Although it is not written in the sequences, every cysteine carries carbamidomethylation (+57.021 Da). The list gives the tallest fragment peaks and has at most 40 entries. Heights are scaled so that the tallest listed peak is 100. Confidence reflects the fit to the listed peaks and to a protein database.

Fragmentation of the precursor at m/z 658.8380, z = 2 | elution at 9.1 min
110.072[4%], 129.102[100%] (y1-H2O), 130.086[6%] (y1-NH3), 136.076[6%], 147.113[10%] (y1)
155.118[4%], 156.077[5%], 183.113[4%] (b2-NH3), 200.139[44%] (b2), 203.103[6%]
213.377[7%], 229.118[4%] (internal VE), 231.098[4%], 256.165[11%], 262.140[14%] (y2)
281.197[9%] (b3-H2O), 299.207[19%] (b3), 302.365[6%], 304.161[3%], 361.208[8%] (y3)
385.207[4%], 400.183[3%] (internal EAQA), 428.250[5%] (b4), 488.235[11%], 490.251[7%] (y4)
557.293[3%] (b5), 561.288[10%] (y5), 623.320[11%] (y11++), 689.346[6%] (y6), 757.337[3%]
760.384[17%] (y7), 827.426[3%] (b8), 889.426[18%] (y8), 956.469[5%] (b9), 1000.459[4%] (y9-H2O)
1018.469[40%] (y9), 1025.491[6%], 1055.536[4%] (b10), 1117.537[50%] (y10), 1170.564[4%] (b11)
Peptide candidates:
- AKVEEAQAEVDK	99%
PTMs: none | Calculated monoisotopic mass: 1315.6620 Da | Matched intensity: 84% | Bond coverage: 11 of 11 | Observed mass: 1315.661 Da

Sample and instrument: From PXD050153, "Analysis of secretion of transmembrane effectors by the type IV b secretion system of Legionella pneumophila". Organism of origin: Legionella pneumophila. Sucrose gradient membrane fractionation into 12 fractions, optional 8 M urea extraction, SDS-PAGE, in-gel trypsin/chymotrypsin digestion; Easy-nLC 1200 reversed phase 57 or 87 min gradient, Q Exactive HF data-dependent HCD. Cleavage enzyme: trypsin. Fragmentation: HCD.